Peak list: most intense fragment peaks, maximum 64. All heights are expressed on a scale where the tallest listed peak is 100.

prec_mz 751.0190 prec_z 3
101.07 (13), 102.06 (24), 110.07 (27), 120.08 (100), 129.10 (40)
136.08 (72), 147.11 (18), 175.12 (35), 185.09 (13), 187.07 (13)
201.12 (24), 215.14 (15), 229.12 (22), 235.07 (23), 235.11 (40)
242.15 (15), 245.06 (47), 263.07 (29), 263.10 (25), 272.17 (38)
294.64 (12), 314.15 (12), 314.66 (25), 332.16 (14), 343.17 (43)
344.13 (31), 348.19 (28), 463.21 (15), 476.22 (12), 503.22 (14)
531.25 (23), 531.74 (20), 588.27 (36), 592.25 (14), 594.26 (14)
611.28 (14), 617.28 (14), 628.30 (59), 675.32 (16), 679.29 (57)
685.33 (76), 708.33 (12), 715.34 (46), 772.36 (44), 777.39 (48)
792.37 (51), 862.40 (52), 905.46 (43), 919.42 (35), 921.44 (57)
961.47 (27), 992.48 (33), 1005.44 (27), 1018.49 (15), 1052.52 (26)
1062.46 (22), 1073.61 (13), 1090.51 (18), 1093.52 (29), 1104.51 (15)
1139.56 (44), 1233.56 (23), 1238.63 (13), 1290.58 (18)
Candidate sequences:
#1 YGGLHFSDQVEVFSPPGSD[Carbamidomethyl]R (very weak, 35%)
#2 YGGLHFSD[Carbamidomethyl]QVEVFSPPGSDR (very weak, 15%)
#3 YGGLHFSDQVE[Carbamidomethyl]VFSPPGSDR (very weak, 15%)
#4 other (very weak, 35%)
Ion assignments (top candidate): 101.07 = Imm-Q | 102.06 = Imm-E | 110.07 = Imm-H | 120.08 = Imm-F | 136.08 = Imm-Y | 175.12 = y1 | 294.64 = y5^2 | 314.15 = internal FSP-H2O | 332.16 = internal FSP | 343.17 = y6^2 | 503.22 = b9^2 | 588.27 = y5 | 617.28 = b11^2 | 675.32 = b6 | 685.33 = y6 | 772.36 = y7 | 862.40 = y15^2 | 919.42 = y8 | 1005.44 = b9 | 1018.49 = y9 | 1104.51 = b10

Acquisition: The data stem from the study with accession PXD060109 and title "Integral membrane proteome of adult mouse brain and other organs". The analysed material came from Mus musculus. Enzyme used for proteolysis: trypsin.